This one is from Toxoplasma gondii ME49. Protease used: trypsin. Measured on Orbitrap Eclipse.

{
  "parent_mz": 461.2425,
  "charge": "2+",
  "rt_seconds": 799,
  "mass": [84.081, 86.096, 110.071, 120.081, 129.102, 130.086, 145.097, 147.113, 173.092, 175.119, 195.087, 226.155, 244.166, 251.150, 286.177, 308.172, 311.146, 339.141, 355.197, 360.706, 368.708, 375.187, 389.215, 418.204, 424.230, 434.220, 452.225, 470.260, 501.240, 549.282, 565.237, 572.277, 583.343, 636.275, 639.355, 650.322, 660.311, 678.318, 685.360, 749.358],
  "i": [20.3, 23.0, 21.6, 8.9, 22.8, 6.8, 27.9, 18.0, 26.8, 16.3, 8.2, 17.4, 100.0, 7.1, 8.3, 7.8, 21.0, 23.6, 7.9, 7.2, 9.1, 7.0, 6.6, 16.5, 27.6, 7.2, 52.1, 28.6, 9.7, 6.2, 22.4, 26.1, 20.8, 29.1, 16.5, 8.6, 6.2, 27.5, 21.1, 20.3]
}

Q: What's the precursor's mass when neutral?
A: Evaluating 2 × (m/z − 1.00728) gives 920.470 Da.

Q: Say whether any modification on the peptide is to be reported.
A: Nope.

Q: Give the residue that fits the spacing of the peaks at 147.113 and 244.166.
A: Observed 97.053, residue mass 97.053, matched to proline (P).

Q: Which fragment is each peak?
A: 84.08: immonium K-NH3, 86.10: immonium L/I, 110.07: immonium H, 129.10: y1-H2O, 130.09: y1-NH3, 147.11: y1, 195.09: internal GH, 226.16: y2-H2O, 244.17: y2, 251.15: internal HL, 308.17: internal GHL, 311.15: a4, 339.14: b4, 355.20: y3-H2O, 360.71: y6++, 389.22: y7++, 424.23: a5, 434.22: b5-H2O, 452.23: b5, 470.26: y4, 549.28: b6, 583.34: y5, 650.32: a7, 660.31: b7-H2O, 678.32: b7

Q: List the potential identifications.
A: GSGHLPEPK
Match confidence: near certain

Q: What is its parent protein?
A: SAG-related sequence SRS44 (SRS44, S8EZL1), residues 1260 to 1268.

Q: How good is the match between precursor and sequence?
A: The expected m/z is 461.2431, making the error -1.2 ppm.

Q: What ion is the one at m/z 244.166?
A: It is y2 at m/z 244.166: the last 2 residues (PK), charge 1+.